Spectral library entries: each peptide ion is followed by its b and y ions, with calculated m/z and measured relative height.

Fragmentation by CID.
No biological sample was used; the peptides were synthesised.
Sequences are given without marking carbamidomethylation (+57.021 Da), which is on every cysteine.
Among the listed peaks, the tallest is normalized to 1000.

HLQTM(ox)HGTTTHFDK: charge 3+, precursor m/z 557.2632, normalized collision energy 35
190.108 = 2 "b3^2+" / 240.632 = 4 "b4^2+" / 251.150 = 464 "b2"
262.140 = 136 "y2" / 273.637 = 7 "y4^2+" / 314.150 = 13 "b5^2+"
324.161 = 5 "y5^2+" / 374.685 = 12 "y6^2+" / 379.209 = 124 "b3"
382.679 = 385 "b6^2+" / 409.208 = 215 "y3" / 411.190 = 381 "b7^2+"
425.209 = 15 "y7^2+" / 453.719 = 173 "y8^2+" / 480.257 = 76 "b4"
512.237 = 46 "b9^2+" / 522.249 = 292 "y9^2+" / 562.761 = 14 "b10^2+"
595.767 = 31 "y10^2+" / 627.292 = 256 "b5" / 631.291 = 158 "b11^2+"
646.290 = 148 "y11^2+" / 647.315 = 115 "y5" / 704.825 = 284 "b12^2+"
710.320 = 464 "y12^2+" / 748.362 = 251 "y6" / 762.338 = 1000 "b13^2+"
764.351 = 121 "b6" / 766.862 = 432 "y13^2+" / 821.372 = 12 "b7"
849.410 = 254 "y7" / 906.432 = 452 "y8" / 922.420 = 8 "b8"
1023.468 = 8 "b9" / 1043.490 = 54 "y9" / 1124.515 = 21 "b10"
1190.526 = 3 "y10" / 1261.574 = 1 "b11" / 1291.574 = 4 "y11"

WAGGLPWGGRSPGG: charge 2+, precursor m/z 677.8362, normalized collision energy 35
230.114 = 27 "y3" / 258.124 = 14 "b2" / 294.148 = 1 "y7^2+"
315.145 = 5 "b3" / 317.146 = 14 "y4" / 372.167 = 20 "b4"
387.188 = 3 "y8^2+" / 435.714 = 71 "y9^2+" / 473.247 = 10 "y5"
485.251 = 274 "b5" / 492.257 = 11 "y10^2+" / 520.767 = 3 "y11^2+"
530.268 = 39 "y6" / 549.278 = 30 "y12^2+" / 563.283 = 9 "b11^2+"
582.303 = 161 "b6" / 584.797 = 24 "y13^2+" / 587.290 = 97 "y7"
611.809 = 24 "b12^2+" / 640.320 = 181 "b13^2+" / 768.383 = 40 "b7"
773.369 = 31 "y8" / 825.404 = 14 "b8" / 870.422 = 1000 "y9"
882.426 = 8 "b9" / 983.506 = 23 "y10" / 1038.527 = 23 "b10"
1040.527 = 16 "y11" / 1097.549 = 66 "y12" / 1125.559 = 40 "b11"
1168.586 = 8 "y13" / 1222.612 = 1 "b12" / 1279.633 = 1 "b13"

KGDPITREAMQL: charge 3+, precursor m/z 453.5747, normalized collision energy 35
132.102 = 21 "y1" / 151.079 = 1 "b3^2+" / 186.124 = 2 "b2"
256.147 = 6 "b5^2+" / 260.160 = 26 "y2" / 301.151 = 7 "b3"
306.671 = 6 "b6^2+" / 374.195 = 29 "y6^2+" / 384.722 = 12 "b7^2+"
391.201 = 21 "y3" / 398.203 = 14 "b4" / 424.718 = 7 "y7^2+"
449.243 = 1 "b8^2+" / 462.238 = 1 "y4" / 481.260 = 1 "y8^2+"
484.762 = 147 "b9^2+" / 511.287 = 7 "b5" / 529.787 = 5 "y9^2+"
550.282 = 250 "b10^2+" / 587.300 = 3 "y10^2+" / 591.281 = 5 "y5"
612.335 = 3 "b6" / 614.311 = 1000 "b11^2+" / 615.811 = 198 "y11^2+"
747.382 = 1 "y6" / 768.436 = 1 "b7" / 848.429 = 4 "y7"
897.479 = 1 "b8" / 968.516 = 1 "b9" / 1099.556 = 1 "b10"

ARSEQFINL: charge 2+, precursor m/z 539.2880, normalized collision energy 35
228.146 = 97 "b2" / 246.145 = 422 "y2" / 315.178 = 3 "b3"
359.229 = 74 "y3" / 360.177 = 28 "b6^2+" / 416.719 = 150 "b7^2+"
444.220 = 28 "b4" / 503.769 = 4 "y8^2+" / 506.297 = 96 "y4"
572.279 = 140 "b5" / 634.356 = 16 "y5" / 719.347 = 199 "b6"
763.398 = 1 "y6" / 832.431 = 1000 "b7" / 850.430 = 18 "y7"
946.474 = 93 "b8" / 1006.532 = 1 "y8"

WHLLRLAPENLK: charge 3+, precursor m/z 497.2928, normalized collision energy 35
147.113 = 31 "y1" / 162.576 = 4 "b2^2+" / 219.118 = 12 "b3^2+"
252.145 = 9 "y4^2+" / 260.197 = 60 "y2" / 275.660 = 12 "b4^2+"
300.671 = 47 "y5^2+" / 324.146 = 288 "b2" / 336.190 = 7 "y6^2+"
353.711 = 21 "b5^2+" / 374.240 = 45 "y3" / 392.732 = 24 "y7^2+"
410.253 = 78 "b6^2+" / 437.230 = 89 "b3" / 445.772 = 208 "b7^2+"
470.782 = 36 "y8^2+" / 503.282 = 8 "y4" / 527.324 = 157 "y9^2+"
550.314 = 52 "b4" / 558.819 = 46 "b9^2+" / 583.866 = 1000 "y10^2+"
600.335 = 219 "y5" / 615.841 = 195 "b10^2+" / 652.396 = 378 "y11^2+"
671.372 = 69 "y6" / 672.383 = 189 "b11^2+" / 706.415 = 13 "b5"
784.456 = 19 "y7" / 819.499 = 14 "b6" / 890.536 = 32 "b7"
940.557 = 1 "y8" / 1116.631 = 1 "b9" / 1230.674 = 1 "b10"

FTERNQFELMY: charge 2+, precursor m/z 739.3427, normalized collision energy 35
249.123 = 4 "b2" / 313.122 = 136 "y2" / 378.166 = 3 "b3"
388.688 = 3 "b6^2+" / 426.206 = 44 "y3" / 462.222 = 3 "b7^2+"
526.743 = 35 "b8^2+" / 534.267 = 28 "b4" / 555.248 = 33 "y4"
583.285 = 668 "b9^2+" / 615.285 = 11 "y9^2+" / 648.310 = 15 "b5"
648.806 = 1000 "b10^2+" / 702.317 = 28 "y5" / 776.369 = 45 "b6"
830.375 = 4 "y6" / 923.437 = 79 "b7" / 944.418 = 8 "y7"
1052.480 = 175 "b8" / 1100.519 = 4 "y8" / 1165.564 = 318 "b9"
1229.562 = 4 "y9" / 1296.604 = 27 "b10"

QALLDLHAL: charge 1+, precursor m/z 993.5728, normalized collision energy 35
313.187 = 14 "b3" / 340.198 = 161 "y3" / 426.271 = 2 "b4"
453.282 = 146 "y4" / 541.298 = 52 "b5" / 568.309 = 77 "y5"
654.382 = 46 "b6" / 681.393 = 59 "y6" / 791.441 = 475 "b7"
794.477 = 97 "y7" / 862.478 = 1000 "b8" / 865.514 = 23 "y8"

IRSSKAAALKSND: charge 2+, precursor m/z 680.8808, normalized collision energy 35
248.088 = 11 "y2" / 270.192 = 33 "b2" / 335.120 = 27 "y3"
357.224 = 33 "b3" / 357.716 = 33 "b7^2+" / 444.257 = 12 "b4"
449.777 = 51 "b9^2+" / 463.215 = 248 "y4" / 513.825 = 882 "b10^2+"
557.341 = 258 "b11^2+" / 572.352 = 115 "b5" / 576.299 = 144 "y5"
614.362 = 1000 "b12^2+" / 643.389 = 108 "b6" / 647.336 = 96 "y6"
714.426 = 143 "b7" / 718.373 = 42 "y7" / 785.463 = 281 "b8"
789.410 = 65 "y8" / 898.547 = 669 "b9" / 917.505 = 5 "y9"
1026.642 = 179 "b10" / 1091.569 = 51 "y11"

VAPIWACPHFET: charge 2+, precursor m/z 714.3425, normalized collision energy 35
249.108 = 1 "y2" / 268.166 = 5 "b3" / 381.250 = 17 "b4"
395.663 = 1 "y6^2+" / 396.177 = 1 "y3" / 524.221 = 2 "y8^2+"
533.235 = 13 "y4" / 567.329 = 53 "b5" / 580.763 = 1 "y9^2+"
590.292 = 2 "b10^2+" / 629.290 = 1000 "y10^2+" / 630.288 = 109 "y5"
638.366 = 107 "b6" / 654.813 = 54 "b11^2+" / 664.808 = 25 "y11^2+"
790.319 = 115 "y6" / 798.397 = 54 "b7" / 861.356 = 87 "y7"
895.449 = 2 "b8" / 1032.508 = 4 "b9" / 1047.435 = 106 "y8"
1160.519 = 9 "y9" / 1179.577 = 3 "b10" / 1257.572 = 27 "y10"
1308.619 = 1 "b11" / 1328.609 = 1 "y11"

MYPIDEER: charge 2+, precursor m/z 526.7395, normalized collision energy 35
175.119 = 3 "y1" / 274.619 = 1 "y4^2+" / 295.111 = 261 "b2"
304.162 = 12 "y2" / 331.161 = 1 "y5^2+" / 379.688 = 776 "y6^2+"
392.164 = 8 "b3" / 433.204 = 18 "y3" / 461.219 = 25 "y7^2+"
505.248 = 12 "b4" / 548.231 = 47 "y4" / 620.275 = 13 "b5"
661.315 = 24 "y5" / 749.317 = 6 "b6" / 758.368 = 1000 "y6"
878.360 = 2 "b7" / 921.431 = 18 "y7"